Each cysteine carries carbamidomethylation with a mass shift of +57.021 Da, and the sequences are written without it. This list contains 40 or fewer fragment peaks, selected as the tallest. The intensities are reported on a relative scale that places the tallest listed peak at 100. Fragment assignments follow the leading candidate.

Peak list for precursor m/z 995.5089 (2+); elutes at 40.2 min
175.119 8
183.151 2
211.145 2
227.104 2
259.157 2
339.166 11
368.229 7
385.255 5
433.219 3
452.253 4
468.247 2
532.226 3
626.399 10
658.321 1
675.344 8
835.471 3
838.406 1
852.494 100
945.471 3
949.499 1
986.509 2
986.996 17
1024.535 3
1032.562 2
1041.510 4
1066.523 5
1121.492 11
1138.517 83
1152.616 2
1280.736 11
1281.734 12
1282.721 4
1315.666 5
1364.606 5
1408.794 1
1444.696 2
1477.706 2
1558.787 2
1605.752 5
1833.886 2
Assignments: 175.119 (y1), 385.255 (y3), 626.399 (y5), 852.494 (y7), 1024.535 (y9), 1315.666 (y11), 1444.696 (y12), 1833.886 (y15), 433.219 (b3), 675.344 (b5), 838.406 (b6), 1138.517 (b9), 1364.606 (b11), 1477.706 (b12), 1605.752 (b13), 368.229 (y3-17), 835.471 (y7-17), 949.499 (y8-18), 658.321 (b5-17), 1121.492 (b9-17), 986.509 (prec-18^2), 986.996 (prec-17^2), 183.151 (int. PI-28), 211.145 (int. PI), 227.104 (int. PE), 468.247 (int. PELQ)
Matches:
1. RFEIEYQGDPELQPIR [0.99]
PTMs: none
Error: +3.8 ppm
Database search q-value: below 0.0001

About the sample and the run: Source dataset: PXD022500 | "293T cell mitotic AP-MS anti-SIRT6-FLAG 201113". The biological source of the sample is Homo sapiens. Recorded for this sample: strain: HEK293T; material: cells; treatment: paclitaxel (mitotic arrest); time: mitosis; medium: DMEM with 10% fetal bovine serum; extract: anti-FLAG immunoprecipitation, in-gel digest. enzyme=trypsin. Fragmentation was carried out by HCD, with Q Exactive HF as the instrument.